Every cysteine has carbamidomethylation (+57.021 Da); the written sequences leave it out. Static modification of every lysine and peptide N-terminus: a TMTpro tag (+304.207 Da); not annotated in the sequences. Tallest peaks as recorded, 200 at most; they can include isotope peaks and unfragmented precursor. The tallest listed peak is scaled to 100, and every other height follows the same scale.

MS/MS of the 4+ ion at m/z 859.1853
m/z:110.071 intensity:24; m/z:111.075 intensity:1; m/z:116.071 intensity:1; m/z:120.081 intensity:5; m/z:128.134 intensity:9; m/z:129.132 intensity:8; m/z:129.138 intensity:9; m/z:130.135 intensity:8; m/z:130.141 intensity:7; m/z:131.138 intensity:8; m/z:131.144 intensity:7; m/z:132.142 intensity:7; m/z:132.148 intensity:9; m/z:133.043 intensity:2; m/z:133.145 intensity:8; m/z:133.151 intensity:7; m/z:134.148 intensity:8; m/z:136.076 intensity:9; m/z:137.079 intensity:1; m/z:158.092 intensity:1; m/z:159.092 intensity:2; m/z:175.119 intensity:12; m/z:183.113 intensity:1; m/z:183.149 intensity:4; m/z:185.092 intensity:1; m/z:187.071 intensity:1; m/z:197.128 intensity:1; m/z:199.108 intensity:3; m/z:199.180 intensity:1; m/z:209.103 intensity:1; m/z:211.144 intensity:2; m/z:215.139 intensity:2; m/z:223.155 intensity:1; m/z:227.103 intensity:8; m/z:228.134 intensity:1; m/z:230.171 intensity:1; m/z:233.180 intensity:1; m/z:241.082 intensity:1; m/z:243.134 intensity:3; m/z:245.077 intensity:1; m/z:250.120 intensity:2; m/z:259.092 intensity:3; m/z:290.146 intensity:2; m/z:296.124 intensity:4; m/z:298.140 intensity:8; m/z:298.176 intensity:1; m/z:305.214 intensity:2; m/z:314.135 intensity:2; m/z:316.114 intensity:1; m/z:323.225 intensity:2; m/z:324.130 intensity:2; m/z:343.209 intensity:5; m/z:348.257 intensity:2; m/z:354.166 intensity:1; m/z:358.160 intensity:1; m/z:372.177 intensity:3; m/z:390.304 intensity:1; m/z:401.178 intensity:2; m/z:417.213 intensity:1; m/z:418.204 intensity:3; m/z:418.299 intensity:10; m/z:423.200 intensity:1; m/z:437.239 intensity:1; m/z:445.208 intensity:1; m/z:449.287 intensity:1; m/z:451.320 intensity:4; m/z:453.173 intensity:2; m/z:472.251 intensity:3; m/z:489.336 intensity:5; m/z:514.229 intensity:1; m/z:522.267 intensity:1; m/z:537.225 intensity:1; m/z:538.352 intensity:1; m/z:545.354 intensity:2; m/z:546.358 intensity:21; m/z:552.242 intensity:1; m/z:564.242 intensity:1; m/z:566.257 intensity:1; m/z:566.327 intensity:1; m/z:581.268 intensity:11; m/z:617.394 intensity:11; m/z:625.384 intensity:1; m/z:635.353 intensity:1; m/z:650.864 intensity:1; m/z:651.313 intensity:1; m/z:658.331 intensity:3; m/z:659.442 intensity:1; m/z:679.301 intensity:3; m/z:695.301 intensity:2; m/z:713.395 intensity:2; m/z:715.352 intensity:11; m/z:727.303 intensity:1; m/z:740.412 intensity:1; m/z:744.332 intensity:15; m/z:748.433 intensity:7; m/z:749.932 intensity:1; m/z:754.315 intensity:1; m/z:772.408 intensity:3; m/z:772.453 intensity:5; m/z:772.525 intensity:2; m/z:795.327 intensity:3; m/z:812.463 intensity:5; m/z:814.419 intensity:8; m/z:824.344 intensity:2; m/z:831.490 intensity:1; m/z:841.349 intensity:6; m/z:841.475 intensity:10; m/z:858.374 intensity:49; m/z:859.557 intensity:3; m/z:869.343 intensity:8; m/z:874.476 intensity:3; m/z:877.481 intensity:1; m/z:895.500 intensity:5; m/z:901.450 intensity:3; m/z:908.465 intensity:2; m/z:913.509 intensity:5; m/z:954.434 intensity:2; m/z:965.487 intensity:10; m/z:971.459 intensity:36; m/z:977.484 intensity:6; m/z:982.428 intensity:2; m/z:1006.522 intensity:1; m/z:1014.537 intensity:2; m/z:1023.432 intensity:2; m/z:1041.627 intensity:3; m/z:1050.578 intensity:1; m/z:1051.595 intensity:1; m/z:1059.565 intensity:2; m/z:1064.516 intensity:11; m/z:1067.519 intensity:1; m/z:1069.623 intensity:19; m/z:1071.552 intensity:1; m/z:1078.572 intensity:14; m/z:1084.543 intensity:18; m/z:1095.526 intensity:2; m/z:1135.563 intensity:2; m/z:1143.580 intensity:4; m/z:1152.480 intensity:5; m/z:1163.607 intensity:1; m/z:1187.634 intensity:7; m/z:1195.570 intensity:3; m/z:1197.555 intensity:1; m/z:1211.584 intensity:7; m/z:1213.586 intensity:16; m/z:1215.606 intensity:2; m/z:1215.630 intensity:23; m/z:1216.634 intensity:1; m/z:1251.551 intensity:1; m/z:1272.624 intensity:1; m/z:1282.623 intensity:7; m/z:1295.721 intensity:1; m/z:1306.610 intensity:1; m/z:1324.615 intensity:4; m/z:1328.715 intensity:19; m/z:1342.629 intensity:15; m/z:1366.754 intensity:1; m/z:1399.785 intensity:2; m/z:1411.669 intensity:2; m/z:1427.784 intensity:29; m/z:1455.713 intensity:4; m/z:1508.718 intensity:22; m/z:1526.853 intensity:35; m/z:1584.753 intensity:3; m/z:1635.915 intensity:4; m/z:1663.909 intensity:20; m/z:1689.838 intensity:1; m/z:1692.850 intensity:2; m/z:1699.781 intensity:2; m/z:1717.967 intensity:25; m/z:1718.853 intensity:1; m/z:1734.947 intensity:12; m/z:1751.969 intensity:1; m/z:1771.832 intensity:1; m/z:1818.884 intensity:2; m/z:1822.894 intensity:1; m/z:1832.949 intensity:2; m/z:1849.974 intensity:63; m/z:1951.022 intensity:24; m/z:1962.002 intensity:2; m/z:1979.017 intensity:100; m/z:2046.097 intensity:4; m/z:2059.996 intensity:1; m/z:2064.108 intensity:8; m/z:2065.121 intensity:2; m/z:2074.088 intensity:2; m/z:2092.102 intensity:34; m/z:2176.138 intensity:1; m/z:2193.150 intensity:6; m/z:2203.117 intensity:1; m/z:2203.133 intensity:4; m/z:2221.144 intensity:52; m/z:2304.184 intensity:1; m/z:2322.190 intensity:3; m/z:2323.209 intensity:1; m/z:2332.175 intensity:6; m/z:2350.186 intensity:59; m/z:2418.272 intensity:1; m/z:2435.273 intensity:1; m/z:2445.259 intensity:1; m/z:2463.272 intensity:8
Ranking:
* LAQMCGLHIVVHADELEELINYYQDR, probability 99%
Mods: only the fixed ones
Chemical formula: C145[13C]7H238N38[15N]2O46S2
Calculated monoisotopic mass: 3432.7131 Da
Precursor mass error: -0.3 ppm
Share of listed intensity explained: 71%
Backbone bonds with an ion: 24 of 25
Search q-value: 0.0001
Protein: Clathrin heavy chain 1 (Cltc, P11442)
Organism: Rattus norvegicus
Observed mass: 3432.712 Da
Fragment assignments:
1979.02: b15
1849.97: b14
2350.19: b18
2221.14: b17
971.46: y7
1526.85: b11
2092.10: b16
1427.78: b10
110.07: imm H
1951.02: a15
1215.63: b8
1508.72: y25²⁺
1663.91: b12
1328.72: b9
1084.54: y8
1213.59: y9
1342.63: y10
744.33: y5
1078.57: b7
175.12: y1
1734.95: b13
617.39: b3
581.27: y4
418.30: b1
965.49: b6
129.14: reporter
128.13: reporter
136.08: imm Y
132.15: reporter
2463.27: b19
2064.11: a16
129.13: reporter
134.15: reporter
130.14: reporter
133.15: reporter
131.14: reporter
130.14: reporter
133.15: reporter
132.14: reporter
131.14: reporter
1187.63: a8
748.43: b4
2332.18: b18-H2O
2193.15: a17
841.35: y6-NH3
489.34: b2
1324.62: y10-H2O
1635.92: a12
1455.71: y11
2203.13: b17-H2O
2322.19: a18
259.09: int(EE)
418.20: y3
1195.57: y9-H2O
243.13: int(EL)
372.18: int(ELE)
1584.75: y12
133.04: imm C(cam)
908.47: b5
954.43: y15²⁺
305.21: whole tag
1699.78: y13
1962.00: b15-NH3
453.17: int(HADE)
215.14: int(EL-CO)
2074.09: b16-H2O
324.13: int(HAD)
2065.12: a16 isotope
290.15: y2
401.18: y3-NH3
1399.79: a10
1832.95: b14-NH3
2445.26: b19-H2O
316.11: int(ADE)
2323.21: a18 isotope
390.30: a1
228.13: int(IN)
1050.58: a7
1216.63: b8 isotope
1067.52: y8-NH3
187.07: int(AD)
449.29: int(HIVV)
564.24: y4-NH3
158.09: y1-NH3
354.17: int(ELE-H2O)
2435.27: a19
111.08: imm H isotope
137.08: imm Y isotope
241.08: int(EE-H2O)
209.10: int(HA)
358.16: int(DEL)
727.30: y5-NH3
245.08: int(DE)
423.20: int(VHAD)

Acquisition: Taxonomy: Rattus norvegicus. Sample conditions: material: hippocampus; time: aged (70 weeks old at start); tmt mix: ethanol gavage and water gavage rats; fraction: 3. Proteins were subjected to digestion with trypsin. The spectra were recorded on Q Exactive HF.